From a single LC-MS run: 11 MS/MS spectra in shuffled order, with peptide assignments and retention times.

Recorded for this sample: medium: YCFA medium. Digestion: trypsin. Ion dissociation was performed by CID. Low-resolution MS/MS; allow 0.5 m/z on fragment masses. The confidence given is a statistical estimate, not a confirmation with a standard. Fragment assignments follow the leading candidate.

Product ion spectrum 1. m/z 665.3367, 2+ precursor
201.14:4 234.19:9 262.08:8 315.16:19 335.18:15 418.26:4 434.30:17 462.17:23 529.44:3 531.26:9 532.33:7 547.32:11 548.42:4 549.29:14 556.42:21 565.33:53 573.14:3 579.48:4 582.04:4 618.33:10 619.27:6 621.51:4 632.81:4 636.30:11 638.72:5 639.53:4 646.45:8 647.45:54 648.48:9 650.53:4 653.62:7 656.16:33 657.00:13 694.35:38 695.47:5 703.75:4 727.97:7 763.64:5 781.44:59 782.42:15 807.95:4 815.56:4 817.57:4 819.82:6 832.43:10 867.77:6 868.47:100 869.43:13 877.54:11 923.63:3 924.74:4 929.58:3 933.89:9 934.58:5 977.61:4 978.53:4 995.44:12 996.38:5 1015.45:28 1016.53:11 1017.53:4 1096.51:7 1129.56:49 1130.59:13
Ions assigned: {"y2+": 234.19, "y3+": 335.18, "y4+": 434.30, "y6+": 694.35, "y7+": 781.44, "y8+": 868.47, "y9+": 1015.45, "y10+": 1129.56, "y10++": 565.33, "b2+": 201.14, "b3+": 315.16, "b4+": 462.17, "b5+": 549.29, "b6+": 636.30, "b9+": 995.44, "b10+": 1096.51, "y10-H2O++": 556.42, "b5-H2O+": 531.26, "b6-H2O+": 618.33, "b9-H2O+": 977.61, "prec-H2O++": 656.16, "y6+ isotope": 695.47, "y7+ isotope": 782.42, "y8+ isotope": 869.43, "b9+ isotope": 996.38, "y9+ isotope": 1016.53, "y10+ isotope": 1130.59}
Possible peptides: {"SINFSSPYVTSK": 0.99}
Recorded at 45.9 min

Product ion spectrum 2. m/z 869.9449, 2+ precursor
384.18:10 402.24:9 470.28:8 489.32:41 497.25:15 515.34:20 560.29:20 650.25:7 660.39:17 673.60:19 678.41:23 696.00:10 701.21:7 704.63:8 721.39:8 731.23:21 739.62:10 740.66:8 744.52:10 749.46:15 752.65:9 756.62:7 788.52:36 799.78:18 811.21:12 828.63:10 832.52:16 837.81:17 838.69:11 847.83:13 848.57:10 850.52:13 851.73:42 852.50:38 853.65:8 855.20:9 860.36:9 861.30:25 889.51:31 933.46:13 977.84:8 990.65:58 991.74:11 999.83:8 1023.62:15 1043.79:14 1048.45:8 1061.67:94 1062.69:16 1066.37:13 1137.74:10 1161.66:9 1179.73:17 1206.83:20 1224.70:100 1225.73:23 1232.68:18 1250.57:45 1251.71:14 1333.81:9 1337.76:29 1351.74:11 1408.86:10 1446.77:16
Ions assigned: {"y4+": 489.32, "y5+": 560.29, "y6+": 673.60, "y7+": 788.52, "y8+": 889.51, "y9+": 990.65, "y10+": 1061.67, "y11+": 1224.70, "y12+": 1337.76, "y13+": 1408.86, "b5+": 402.24, "b6+": 515.34, "b7+": 678.41, "b8+": 749.46, "b9+": 850.52, "b12+": 1179.73, "b13+": 1250.57, "b14+": 1351.74, "b5-H2O+": 384.18, "b6-H2O+": 497.25, "b7-H2O+": 660.39, "b9-H2O+": 832.52, "b10-H2O+": 933.46, "b11-H2O+": 1048.45, "b12-H2O+": 1161.66, "b13-H2O+": 1232.68, "b15-H2O+": 1446.77, "a7+": 650.25, "a8+": 721.39, "prec-H2O++": 861.30, "y9+ isotope": 991.74, "y10+ isotope": 1062.69, "y11+ isotope": 1225.73, "b13+ isotope": 1251.71}
Possible peptides: {"SDGAALYATTDLATIQK": 0.99}
Recorded at 55.4 min

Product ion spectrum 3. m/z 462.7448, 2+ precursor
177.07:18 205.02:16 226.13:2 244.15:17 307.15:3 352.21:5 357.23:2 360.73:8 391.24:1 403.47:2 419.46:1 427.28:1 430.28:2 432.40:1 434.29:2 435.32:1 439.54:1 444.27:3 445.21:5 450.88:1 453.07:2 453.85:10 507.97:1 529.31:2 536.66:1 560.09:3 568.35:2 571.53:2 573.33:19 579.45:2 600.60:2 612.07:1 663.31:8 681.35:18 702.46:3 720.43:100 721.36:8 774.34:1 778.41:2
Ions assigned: {"y2+": 244.15, "y3+": 357.23, "y5+": 573.33, "y6+": 720.43, "y6++": 360.73, "b2+": 205.02, "b3+": 352.21, "b5+": 568.35, "b6+": 681.35, "b7+": 778.41, "y6-H2O+": 702.46, "b6-H2O+": 663.31, "a2+": 177.07, "prec-H2O++": 453.85, "y6+ isotope": 721.36}
Possible peptides: {"GFFDTIPK": 0.99}
Recorded at 60.2 min

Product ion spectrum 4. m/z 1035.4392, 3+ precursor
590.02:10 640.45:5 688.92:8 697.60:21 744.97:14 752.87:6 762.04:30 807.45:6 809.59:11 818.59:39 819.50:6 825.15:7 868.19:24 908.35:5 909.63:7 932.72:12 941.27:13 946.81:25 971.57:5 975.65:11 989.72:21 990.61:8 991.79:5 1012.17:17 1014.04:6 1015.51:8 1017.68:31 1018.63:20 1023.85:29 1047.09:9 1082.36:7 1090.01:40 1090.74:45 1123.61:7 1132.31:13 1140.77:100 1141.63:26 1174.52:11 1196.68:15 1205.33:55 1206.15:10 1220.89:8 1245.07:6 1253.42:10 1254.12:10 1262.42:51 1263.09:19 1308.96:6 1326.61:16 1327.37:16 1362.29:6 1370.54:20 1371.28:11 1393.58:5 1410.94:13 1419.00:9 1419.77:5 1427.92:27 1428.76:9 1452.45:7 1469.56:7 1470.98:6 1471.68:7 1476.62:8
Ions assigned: {"y11++": 640.45, "y12+": 1393.58, "y12++": 697.60, "y13++": 762.04, "y14++": 818.59, "y15++": 868.19, "y16++": 932.72, "y17++": 989.72, "y19++": 1090.01, "y20++": 1140.77, "y21++": 1205.33, "y22++": 1262.42, "y23++": 1326.61, "y25++": 1427.92, "b7+": 825.15, "b12+": 1370.54, "b13+": 1469.56, "y13-H2O++": 752.87, "y14-H2O++": 809.59, "b8-H2O+": 908.35}
Possible peptides: {"YSDSENETSNNEVLENTDTEENNKNSK": 0.99}
Recorded at 31.3 min

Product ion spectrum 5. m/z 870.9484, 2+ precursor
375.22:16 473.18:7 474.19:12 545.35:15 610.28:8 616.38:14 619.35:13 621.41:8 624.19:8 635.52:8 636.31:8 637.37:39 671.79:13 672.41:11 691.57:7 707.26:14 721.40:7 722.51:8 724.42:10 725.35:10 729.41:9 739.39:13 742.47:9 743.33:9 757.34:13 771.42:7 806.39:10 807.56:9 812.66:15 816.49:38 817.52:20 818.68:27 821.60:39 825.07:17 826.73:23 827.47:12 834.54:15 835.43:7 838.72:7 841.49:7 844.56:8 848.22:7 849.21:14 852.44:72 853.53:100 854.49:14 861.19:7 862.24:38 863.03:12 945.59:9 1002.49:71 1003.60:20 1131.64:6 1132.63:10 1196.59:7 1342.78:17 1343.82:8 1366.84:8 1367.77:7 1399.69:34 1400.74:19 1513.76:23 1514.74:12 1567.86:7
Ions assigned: {"y3+": 375.22, "y4+": 474.19, "y5+": 545.35, "y6+": 616.38, "y7+": 729.41, "y8+": 816.49, "y9+": 945.59, "y9++": 473.18, "y10+": 1002.49, "y11+": 1131.64, "y13+": 1342.78, "y13++": 671.79, "y14+": 1399.69, "y15+": 1513.76, "y15++": 757.34, "y16++": 821.60, "b6+": 610.28, "b7+": 739.39, "b12+": 1196.59, "b14+": 1366.84, "y14-H2O++": 691.57, "b7-H2O+": 721.40, "b7-NH3+": 722.51, "prec-H2O++": 862.24, "y8+ isotope": 817.52, "y10+ isotope": 1003.60, "y13+ isotope": 1343.82, "b14+ isotope": 1367.77, "y14+ isotope": 1400.74, "y15+ isotope": 1514.74}
Possible peptides: {"VKNGPNEGESLAAVAER": 0.99}
Recorded at 34.7 min

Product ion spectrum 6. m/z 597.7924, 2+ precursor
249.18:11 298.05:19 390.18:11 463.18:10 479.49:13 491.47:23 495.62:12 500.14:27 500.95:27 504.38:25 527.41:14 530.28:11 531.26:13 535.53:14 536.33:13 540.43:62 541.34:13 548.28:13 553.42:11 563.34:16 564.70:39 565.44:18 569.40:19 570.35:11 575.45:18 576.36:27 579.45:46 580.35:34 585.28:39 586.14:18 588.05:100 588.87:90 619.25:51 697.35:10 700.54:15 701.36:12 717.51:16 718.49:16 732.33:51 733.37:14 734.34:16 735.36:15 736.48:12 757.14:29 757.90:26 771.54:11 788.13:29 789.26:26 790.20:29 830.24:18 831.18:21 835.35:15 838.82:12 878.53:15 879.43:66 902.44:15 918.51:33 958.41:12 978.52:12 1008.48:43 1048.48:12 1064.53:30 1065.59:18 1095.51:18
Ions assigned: {"y3+": 390.18, "y4+": 504.38, "y5+": 619.25, "y6+": 732.33, "y7+": 879.43, "y8+": 1008.48, "y9+": 1095.51, "b4+": 463.18, "b5+": 576.36, "b9+": 1048.48, "b3-H2O+": 298.05, "y9++ or a5+": 548.28, "y6+ isotope": 733.37}
Possible peptides: {"VSEFLDNGWK": 0.99}
Recorded at 51.6 min

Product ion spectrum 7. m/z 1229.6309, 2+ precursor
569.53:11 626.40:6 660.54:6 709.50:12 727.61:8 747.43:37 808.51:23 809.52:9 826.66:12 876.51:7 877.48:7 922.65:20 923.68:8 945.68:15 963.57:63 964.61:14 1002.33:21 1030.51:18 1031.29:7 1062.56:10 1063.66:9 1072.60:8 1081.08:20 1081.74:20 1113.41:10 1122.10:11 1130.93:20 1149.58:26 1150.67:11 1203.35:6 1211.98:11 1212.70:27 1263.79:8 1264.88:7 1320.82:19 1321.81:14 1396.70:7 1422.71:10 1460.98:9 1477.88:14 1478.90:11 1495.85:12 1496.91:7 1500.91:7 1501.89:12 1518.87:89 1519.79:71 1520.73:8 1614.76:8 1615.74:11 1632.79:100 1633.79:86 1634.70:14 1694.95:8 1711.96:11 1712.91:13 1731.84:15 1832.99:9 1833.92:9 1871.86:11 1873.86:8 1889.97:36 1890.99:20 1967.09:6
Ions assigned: {"y5+": 660.54, "y6+": 747.43, "y7+": 876.51, "y8+": 963.57, "y9+": 1062.56, "y10+": 1149.58, "y11+": 1263.79, "y12+": 1320.82, "y14+": 1518.87, "y15+": 1632.79, "y16+": 1731.84, "y17+": 1832.99, "y18+": 1889.97, "y18++": 945.68, "y19++": 1002.33, "y20++": 1030.51, "y21++": 1081.08, "y22++": 1130.93, "b6+": 569.53, "b7+": 626.40, "b8+": 727.61, "b9+": 826.66, "b15+": 1396.70, "b16+": 1495.85, "b18+": 1711.96, "y14-H2O+": 1500.91, "y15-H2O+": 1614.76, "y15-NH3+": 1615.74, "y18-H2O+": 1871.86, "b8-H2O+": 709.50, "b9-H2O+": 808.51, "b10-H2O+": 922.65, "b16-H2O+": 1477.88, "b18-NH3+": 1694.95, "b20-H2O+": 1967.09, "b9-H2O+ isotope": 809.52, "b10-H2O+ isotope": 923.68, "y8+ isotope": 964.61, "y9+ isotope": 1063.66, "y10+ isotope": 1150.67, "y11+ isotope": 1264.88, "y12+ isotope": 1321.81, "b16-H2O+ isotope": 1478.90, "b16+ isotope": 1496.91, "y14+ isotope": 1519.79, "y15+ isotope": 1633.79, "b18+ isotope": 1712.91, "y17+ isotope": 1833.92, "y18+ isotope": 1890.99}
Possible peptides: {"VVVTGIGTVNPTGNSVSESWDAIR": 0.99}
Recorded at 65.8 min

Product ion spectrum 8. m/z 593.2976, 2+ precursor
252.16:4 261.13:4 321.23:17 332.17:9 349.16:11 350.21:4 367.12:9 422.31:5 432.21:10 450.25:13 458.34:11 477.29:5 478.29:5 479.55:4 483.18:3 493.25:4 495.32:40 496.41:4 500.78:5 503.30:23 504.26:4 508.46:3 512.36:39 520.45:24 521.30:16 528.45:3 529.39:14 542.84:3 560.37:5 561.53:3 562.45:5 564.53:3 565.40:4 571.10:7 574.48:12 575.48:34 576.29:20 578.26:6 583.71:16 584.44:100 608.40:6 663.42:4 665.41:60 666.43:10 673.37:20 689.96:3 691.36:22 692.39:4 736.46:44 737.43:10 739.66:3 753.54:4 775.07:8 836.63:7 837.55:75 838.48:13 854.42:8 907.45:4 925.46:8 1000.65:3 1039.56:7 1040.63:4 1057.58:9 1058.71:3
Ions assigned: {"y2+": 261.13, "y3+": 332.17, "y4+": 495.32, "y5+": 608.40, "y6+": 665.41, "y7+": 736.46, "y8+": 837.55, "y9+": 1000.65, "y9++": 500.78, "y10+": 1057.58, "y10++": 529.39, "b4+": 349.16, "b5+": 450.25, "b7+": 578.26, "b8+": 691.36, "b9+": 854.42, "b10+": 925.46, "y4-H2O+": 477.29, "y4-NH3+": 478.29, "b5-H2O+": 432.21, "b6-H2O+": 503.30, "b7-H2O+": 560.37, "b8-H2O+": 673.37, "b10-H2O+": 907.45, "a4+": 321.23, "a5+": 422.31, "a6+": 493.25, "a8+": 663.42, "prec-H2O++": 584.44, "y4+ isotope": 496.41, "b6-H2O+ isotope": 504.26, "y6+ isotope": 666.43, "b8+ isotope": 692.39, "y7+ isotope": 737.43, "y8+ isotope": 838.48, "y10+ isotope": 1058.71}
Possible peptides: {"GAGYTAGIYANK": 0.99}
Recorded at 30.6 min

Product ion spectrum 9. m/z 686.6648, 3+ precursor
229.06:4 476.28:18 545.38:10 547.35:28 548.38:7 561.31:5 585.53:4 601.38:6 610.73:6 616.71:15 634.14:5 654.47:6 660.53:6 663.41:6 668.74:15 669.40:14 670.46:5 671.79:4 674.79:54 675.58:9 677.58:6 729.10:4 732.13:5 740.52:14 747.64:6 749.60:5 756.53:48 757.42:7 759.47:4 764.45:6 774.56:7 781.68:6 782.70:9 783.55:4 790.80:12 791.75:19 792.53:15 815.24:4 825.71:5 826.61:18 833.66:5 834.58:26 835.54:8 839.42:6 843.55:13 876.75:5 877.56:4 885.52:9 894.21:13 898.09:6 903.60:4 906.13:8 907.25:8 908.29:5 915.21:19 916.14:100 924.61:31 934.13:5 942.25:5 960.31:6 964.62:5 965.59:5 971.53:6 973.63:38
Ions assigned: {"y4+": 476.28, "y5+": 547.35, "y6+": 660.53, "y7+": 774.56, "y8+": 903.60, "y14++": 749.60, "y16++": 843.55, "y17++": 894.21, "b6+": 561.31, "b15++": 756.53, "b16++": 791.75, "y14-H2O++": 740.52, "y16-H2O++": 834.58, "b17-H2O++": 826.61, "y5+ isotope": 548.38}
Possible peptides: {"ASITGMGSYESAENLASTIR": 0.99}
Recorded at 60.2 min

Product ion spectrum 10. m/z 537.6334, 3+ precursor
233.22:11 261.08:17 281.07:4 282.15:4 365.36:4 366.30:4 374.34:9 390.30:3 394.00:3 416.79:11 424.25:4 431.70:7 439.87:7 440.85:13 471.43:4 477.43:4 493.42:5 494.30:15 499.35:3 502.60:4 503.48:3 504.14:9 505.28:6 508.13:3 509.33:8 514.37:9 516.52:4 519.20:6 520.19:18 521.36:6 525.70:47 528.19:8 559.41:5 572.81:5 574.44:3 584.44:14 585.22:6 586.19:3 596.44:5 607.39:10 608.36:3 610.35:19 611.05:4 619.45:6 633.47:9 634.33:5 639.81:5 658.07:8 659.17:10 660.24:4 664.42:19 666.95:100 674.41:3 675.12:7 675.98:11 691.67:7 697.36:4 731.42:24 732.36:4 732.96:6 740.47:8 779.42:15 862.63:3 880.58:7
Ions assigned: {"y3+": 365.36, "y4+": 494.30, "y5+": 607.39, "y6+": 664.42, "y7+": 779.42, "y7++": 390.30, "y8+": 880.58, "y8++": 440.85, "y9++": 514.37, "y11++": 619.45, "y12++": 675.98, "b2+": 261.08, "b3+": 374.34, "b4+": 471.43, "b5+": 584.44, "b6+": 731.42, "b7++": 416.79, "b13++": 732.96, "y11-H2O++": 610.35, "y12-H2O++": 666.95, "a2+": 233.22, "y5+ isotope": 608.36, "b6+ isotope": 732.36}
Possible peptides: {"LFLPIFTDGIEFAK": 0.99}
Recorded at 78.8 min

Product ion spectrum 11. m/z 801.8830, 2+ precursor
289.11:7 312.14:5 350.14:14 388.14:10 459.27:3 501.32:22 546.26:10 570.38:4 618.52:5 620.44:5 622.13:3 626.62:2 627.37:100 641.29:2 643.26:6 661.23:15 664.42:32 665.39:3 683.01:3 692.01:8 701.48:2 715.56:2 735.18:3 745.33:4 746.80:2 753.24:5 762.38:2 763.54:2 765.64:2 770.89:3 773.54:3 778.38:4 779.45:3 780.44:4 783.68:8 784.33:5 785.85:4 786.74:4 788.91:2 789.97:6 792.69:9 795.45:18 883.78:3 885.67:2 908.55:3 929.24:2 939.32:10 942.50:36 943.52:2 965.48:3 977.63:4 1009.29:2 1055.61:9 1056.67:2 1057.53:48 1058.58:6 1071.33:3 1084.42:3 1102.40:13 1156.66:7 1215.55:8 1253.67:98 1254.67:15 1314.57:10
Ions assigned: {"y2+": 289.11, "y3+": 388.14, "y4+": 501.32, "y5+": 664.42, "y6+": 795.45, "y7+": 942.50, "y8+": 1057.53, "y9+": 1156.66, "y10+": 1253.67, "y10++": 627.37, "y11++": 692.01, "b3+": 350.14, "b5+": 546.26, "b6+": 661.23, "b8+": 939.32, "b9+": 1102.40, "b10+": 1215.55, "b11+": 1314.57, "y6-NH3+": 778.38, "b6-H2O+": 643.26, "b9-H2O+": 1084.42, "prec-H2O++": 792.69, "y5+ isotope": 665.39, "y6-NH3+ isotope": 779.45, "y7+ isotope": 943.52, "y8+ isotope": 1058.58, "y10+ isotope": 1254.67}
Possible peptides: {"YGEPVDFMYLVNR": 0.99}
Recorded at 76.5 min